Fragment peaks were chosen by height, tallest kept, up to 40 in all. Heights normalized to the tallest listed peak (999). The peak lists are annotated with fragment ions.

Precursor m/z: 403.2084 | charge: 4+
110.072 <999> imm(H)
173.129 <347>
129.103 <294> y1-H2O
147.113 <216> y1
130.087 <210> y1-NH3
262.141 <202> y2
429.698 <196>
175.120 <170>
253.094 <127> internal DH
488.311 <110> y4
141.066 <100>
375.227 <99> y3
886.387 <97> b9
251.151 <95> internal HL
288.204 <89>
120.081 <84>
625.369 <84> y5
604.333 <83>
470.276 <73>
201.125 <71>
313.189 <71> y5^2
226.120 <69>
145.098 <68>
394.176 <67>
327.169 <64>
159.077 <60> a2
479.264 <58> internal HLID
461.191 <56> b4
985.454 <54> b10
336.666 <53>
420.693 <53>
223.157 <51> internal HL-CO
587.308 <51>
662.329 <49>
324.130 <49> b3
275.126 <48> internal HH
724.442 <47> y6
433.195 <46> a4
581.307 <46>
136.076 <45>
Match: ADHHATN(-nh3)GVVHLIDK
Probability: 70%
Could also be: -
Measured neutral mass: 1608.804 Da

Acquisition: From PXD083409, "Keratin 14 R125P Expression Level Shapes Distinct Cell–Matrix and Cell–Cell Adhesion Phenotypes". Sample: Homo sapiens. Recorded for this sample: material: integrin adhesion complexes from keratinocytes; time: 72 h culture; extract: DTBP-crosslinked integrin adhesion complex isolation, in-gel trypsin digestion. Proteolytic enzyme: trypsin. Spectra were acquired on Q Exactive HF.